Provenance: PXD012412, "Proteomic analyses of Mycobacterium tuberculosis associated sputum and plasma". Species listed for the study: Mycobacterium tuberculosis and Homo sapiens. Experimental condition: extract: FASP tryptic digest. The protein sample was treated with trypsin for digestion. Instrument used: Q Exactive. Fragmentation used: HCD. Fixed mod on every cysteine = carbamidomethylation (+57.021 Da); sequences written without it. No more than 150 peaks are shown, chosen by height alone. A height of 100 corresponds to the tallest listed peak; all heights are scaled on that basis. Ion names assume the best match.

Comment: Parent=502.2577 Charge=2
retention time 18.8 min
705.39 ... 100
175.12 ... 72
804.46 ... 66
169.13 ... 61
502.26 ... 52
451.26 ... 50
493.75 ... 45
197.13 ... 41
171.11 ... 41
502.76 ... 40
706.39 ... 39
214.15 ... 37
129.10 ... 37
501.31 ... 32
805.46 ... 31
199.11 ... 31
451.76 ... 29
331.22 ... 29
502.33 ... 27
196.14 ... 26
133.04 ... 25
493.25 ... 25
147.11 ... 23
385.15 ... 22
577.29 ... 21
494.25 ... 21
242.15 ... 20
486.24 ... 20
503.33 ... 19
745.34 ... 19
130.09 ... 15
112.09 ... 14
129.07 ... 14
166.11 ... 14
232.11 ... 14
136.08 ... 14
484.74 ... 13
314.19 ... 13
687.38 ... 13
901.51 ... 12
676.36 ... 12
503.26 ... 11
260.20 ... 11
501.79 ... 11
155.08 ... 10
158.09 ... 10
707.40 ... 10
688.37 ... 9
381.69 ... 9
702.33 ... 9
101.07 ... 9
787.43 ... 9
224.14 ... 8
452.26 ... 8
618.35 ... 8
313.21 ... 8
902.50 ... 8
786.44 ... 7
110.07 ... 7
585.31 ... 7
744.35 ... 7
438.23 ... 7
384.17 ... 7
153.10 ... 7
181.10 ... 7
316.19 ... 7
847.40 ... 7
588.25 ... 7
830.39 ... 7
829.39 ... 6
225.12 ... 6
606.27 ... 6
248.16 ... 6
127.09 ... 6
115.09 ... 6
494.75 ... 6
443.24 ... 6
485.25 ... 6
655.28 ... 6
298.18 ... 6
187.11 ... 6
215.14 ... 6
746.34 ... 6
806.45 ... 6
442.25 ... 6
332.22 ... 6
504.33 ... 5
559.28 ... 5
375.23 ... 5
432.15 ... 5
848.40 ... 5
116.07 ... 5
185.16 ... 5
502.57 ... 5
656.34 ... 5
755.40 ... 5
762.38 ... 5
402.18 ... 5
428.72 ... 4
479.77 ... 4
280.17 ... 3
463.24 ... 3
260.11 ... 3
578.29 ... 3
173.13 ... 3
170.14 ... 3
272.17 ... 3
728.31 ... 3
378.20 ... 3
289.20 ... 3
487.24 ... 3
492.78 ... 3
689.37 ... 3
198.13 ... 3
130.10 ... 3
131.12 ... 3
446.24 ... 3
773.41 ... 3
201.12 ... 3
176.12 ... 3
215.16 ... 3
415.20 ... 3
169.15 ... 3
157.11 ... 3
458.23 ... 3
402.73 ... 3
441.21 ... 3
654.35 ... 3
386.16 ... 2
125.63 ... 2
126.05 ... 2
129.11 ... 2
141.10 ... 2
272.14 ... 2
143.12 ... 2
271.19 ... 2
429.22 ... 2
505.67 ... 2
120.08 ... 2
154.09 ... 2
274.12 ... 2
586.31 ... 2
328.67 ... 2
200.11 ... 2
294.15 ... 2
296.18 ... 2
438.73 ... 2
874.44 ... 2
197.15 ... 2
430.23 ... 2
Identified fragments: y1 (175.12), y2 (331.22), y3 (446.24), y6^2 (381.69), y7^2 (438.23), b2 (242.15), b3 (402.18), b7 (829.39), b7^2 (415.20), y1-H2O (157.11), y1-NH3 (158.09), y2-H2O (313.21), y2-NH3 (314.19), y4-NH3 (486.24), y5-NH3 (585.31), y6-H2O (744.35), y6-NH3 (745.34), b2-H2O (224.14), b2-NH3 (225.12), b3-H2O (384.17), b3-NH3 (385.15), b6-H2O (655.28), a1 (101.07), a2 (214.15), precursor-H2O^2 (493.25), precursor-NH3^2 (493.75), precursor^2 (502.26), int. CVGD (432.15), Imm-R-NH3 (112.09), Imm-R (129.11), Imm-C(cam) (133.04), y1 isotope (176.12), a2 isotope (215.16), y2 isotope (332.22), y7^2 isotope (438.73), y4-NH3 isotope (487.24), precursor-NH3^2 isotope (494.25), precursor-NH3^2 2nd isotope (494.75), precursor^2 isotope (502.76), precursor^2 2nd isotope (503.26), y5-NH3 isotope (586.31), y6-NH3 isotope (746.34), b7 isotope (830.39)
Proposed sequence: QICVGDRR (firm, 99%)
PTMs: only the fixed ones; Chemical formula: C39H70N16O13S; Calculated mass: 1002.5029 Da; Precursor error: -2.0 ppm; Share of listed intensity explained: 34%; Protein's organism: Homo sapiens; Neutral mass: 1002.501 Da; Order taken from the database: V4-G5
Further peaks fit a co-eluting peptide: TPVSDRVTK (2+), giving y1 (147.11), b2 (199.11), y2 (248.16), b3 (298.18), y4 (503.33), y5 (618.35), b6 (656.34), y6 (705.39), b7 (755.40), y7 (804.46), y8 (901.51)